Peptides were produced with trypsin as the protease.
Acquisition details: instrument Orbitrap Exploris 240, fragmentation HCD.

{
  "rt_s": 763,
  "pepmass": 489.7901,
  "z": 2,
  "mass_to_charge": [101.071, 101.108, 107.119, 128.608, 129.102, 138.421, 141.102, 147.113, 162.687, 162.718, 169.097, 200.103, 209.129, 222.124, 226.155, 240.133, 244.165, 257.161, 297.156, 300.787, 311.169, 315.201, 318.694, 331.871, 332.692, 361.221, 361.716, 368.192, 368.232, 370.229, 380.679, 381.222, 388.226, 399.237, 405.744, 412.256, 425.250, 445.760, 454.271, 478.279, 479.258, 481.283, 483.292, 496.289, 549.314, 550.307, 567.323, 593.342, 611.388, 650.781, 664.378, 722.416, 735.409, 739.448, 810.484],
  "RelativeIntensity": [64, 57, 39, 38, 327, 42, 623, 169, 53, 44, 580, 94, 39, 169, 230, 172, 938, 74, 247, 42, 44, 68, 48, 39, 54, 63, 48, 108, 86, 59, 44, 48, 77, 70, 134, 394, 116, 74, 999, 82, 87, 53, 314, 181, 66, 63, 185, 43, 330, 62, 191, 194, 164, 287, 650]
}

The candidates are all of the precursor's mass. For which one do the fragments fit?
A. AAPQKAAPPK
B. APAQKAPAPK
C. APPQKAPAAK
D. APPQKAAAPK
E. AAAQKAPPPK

APAQKAPAPK, labeled B. Compare the matched b and y ions: 13 for A, 19 for B, 7 for C, 11 for D and 4 for E.

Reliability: firm, 99%
Peak labels:
Imm-Q	101.07
Imm-K	101.11
y1-H2O	129.10
a2	141.10
y1	147.11
b2	169.10
int. AQ	200.10
b3-H2O	222.12
y2-H2O	226.16
b3	240.13
y2	244.17
int. QK	257.16
int. PAQ	297.16
y3	315.20
b7 2+	332.69
y7-NH3 2+	361.72
b4	368.19
y7 2+	370.23
int. AQKA	399.24
y8 2+	405.74
y4	412.26
int. PAQK	425.25
y9-NH3 2+	445.76
y9 2+	454.27
b5-H2O	478.28
b5-NH3	479.26
y5	483.29
b5	496.29
b6-H2O	549.31
b6	567.32
int. PAQKAP	593.34
y6	611.39
b7	664.38
y7-NH3	722.42
b8	735.41
y7	739.45
y8	810.48